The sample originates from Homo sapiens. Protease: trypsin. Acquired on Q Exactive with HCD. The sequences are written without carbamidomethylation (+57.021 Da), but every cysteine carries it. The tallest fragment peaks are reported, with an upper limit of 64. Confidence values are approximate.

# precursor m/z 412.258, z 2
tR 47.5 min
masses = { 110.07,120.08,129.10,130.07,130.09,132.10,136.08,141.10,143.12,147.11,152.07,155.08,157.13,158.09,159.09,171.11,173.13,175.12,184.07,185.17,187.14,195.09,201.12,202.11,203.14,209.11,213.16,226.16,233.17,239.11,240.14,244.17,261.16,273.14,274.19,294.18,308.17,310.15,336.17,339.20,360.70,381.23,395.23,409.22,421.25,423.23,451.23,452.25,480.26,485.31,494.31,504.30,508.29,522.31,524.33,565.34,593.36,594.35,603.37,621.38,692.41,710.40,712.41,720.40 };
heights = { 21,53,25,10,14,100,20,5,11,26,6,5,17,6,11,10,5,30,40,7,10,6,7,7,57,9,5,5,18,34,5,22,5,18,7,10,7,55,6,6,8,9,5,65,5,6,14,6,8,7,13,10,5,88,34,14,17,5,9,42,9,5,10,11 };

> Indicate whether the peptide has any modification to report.
No, there is none to report.

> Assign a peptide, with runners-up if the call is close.
1. THAVLVAL (prob. 99%)

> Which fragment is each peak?
110.07: H immonium
132.10: y1
143.12: int. AV-28
171.11: int. AV
185.17: int. VL-28
203.14: y2
209.11: int. HA
213.16: int. VL
239.11: b2
308.17: int. HAV
310.15: b3
409.22: b4
421.25: int. HAVL
494.31: a5
504.30: b5-18
522.31: b5
603.37: b6-18
621.38: b6
692.41: b7

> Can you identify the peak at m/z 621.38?
The identity of the m/z 621.38 peak is b6: the first 6 residues (THAVLV), charge 1+.

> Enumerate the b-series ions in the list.
b2, b3, b4, b5, b6 and b7.

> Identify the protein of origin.
Proteasome subunit alpha type-1 (PSMA1, P25786), residues 42 to 49.